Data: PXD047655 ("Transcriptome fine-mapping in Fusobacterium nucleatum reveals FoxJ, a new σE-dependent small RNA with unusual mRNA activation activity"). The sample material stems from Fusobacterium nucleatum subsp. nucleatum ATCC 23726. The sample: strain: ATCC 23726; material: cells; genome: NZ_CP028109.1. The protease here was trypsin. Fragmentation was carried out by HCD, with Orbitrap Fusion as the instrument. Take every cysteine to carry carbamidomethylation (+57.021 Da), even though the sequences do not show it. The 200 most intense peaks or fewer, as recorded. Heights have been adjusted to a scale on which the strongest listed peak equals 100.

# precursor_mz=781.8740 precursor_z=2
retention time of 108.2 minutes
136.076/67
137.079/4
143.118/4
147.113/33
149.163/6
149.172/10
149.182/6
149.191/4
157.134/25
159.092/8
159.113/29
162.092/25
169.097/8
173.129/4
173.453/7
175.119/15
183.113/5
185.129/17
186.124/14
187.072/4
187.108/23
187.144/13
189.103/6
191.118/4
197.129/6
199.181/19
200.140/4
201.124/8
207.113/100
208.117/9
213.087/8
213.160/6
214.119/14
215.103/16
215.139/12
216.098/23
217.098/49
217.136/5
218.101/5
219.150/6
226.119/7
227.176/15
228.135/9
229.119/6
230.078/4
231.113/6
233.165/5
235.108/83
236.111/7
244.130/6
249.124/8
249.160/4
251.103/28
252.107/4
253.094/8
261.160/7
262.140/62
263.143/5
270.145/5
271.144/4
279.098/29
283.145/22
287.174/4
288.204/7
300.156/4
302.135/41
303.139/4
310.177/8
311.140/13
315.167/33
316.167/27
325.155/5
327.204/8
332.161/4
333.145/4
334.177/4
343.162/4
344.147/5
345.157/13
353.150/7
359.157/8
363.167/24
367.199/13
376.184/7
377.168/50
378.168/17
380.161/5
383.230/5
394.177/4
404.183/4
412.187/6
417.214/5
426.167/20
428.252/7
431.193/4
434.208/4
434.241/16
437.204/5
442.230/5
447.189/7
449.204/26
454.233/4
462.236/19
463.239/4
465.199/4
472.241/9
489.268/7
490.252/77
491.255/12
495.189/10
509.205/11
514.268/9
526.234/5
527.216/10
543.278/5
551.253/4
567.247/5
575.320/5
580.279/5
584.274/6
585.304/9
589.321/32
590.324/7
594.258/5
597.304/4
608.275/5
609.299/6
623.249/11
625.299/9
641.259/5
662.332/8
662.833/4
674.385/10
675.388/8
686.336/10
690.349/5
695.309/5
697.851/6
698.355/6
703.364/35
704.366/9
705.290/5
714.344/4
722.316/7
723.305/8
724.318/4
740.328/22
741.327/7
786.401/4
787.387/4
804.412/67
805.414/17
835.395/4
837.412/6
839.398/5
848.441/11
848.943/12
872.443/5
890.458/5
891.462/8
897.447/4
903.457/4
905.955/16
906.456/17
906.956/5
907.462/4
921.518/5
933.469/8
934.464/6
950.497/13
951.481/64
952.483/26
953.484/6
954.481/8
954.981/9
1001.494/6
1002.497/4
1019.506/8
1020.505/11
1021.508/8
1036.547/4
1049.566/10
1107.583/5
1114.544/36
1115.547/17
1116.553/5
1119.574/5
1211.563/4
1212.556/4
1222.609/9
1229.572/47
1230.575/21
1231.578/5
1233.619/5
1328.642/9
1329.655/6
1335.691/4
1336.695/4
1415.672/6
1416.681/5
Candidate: FSVDYFTNVLN(deam)DK (99%)
Chemical formula: C72H103N15O24 | Intensity explained: 64% | Protein: DUF5105 domain-containing protein (HMPREF0397_0338, D5RAV3) | Order taken from the database: none
Explained peaks:
y1 147.113
y2 262.140
y3 377.168
y4 490.252
y5 589.321
y6 703.364
y7 804.412
y8 951.481
y9 1114.544
y10 1229.572
y11 1328.642
y12 1415.672
b2 235.108
b3 334.177
b4 449.204
y2-H2O 244.130
y3-H2O 359.157
y4-H2O 472.241
y6-NH3 686.336
y7-H2O 786.401
y7-NH3 787.387
y8-H2O 933.469
y10-H2O 1211.563
b2-H2O 217.098
b4-H2O 431.193
b5-H2O 594.258
a2 207.113
internal SV-CO 159.113
internal SV-H2O 169.097
internal NV-CO 186.124
internal SV 187.108
internal LN(deam)-CO 201.124
internal VL 213.160
internal NV 214.119
internal VD 215.103
internal TN 216.098
internal LN(deam) 229.119
internal FT-H2O 231.113
internal FT 249.124
internal DY-CO 251.103
internal DY 279.098
internal YF-CO 283.145
internal SVD 302.135
internal YF 311.140
internal TNV 315.167
internal NVL 327.204
internal LN(deam)D 344.147
internal FTN-H2O 345.157
internal FTN 363.167
internal VDY 378.168
internal YFT-H2O 394.177
internal YFT 412.187
internal DYF 426.167
internal TNVL 428.252
internal NVLN(deam) 442.230
internal FTNV 462.236
internal SVDY 465.199
internal YFTN 526.234
internal DYFT 527.216
imm Y 136.076
imm Y M+1 137.079
a2 M+1 208.117
b2-H2O M+1 218.101
b2 M+1 236.111
internal DY-CO M+1 252.107
y2 M+1 263.143
internal SVD M+1 303.139
internal FTNV M+1 463.239
y4 M+1 491.255
y5 M+1 590.324
y6 M+1 704.366
y7 M+1 805.414
y8 M+1 952.483
y8 M+2 953.484
y9 M+1 1115.547
y9 M+2 1116.553
y10 M+1 1230.575
y10 M+2 1231.578
y11 M+1 1329.655
y12 M+1 1416.681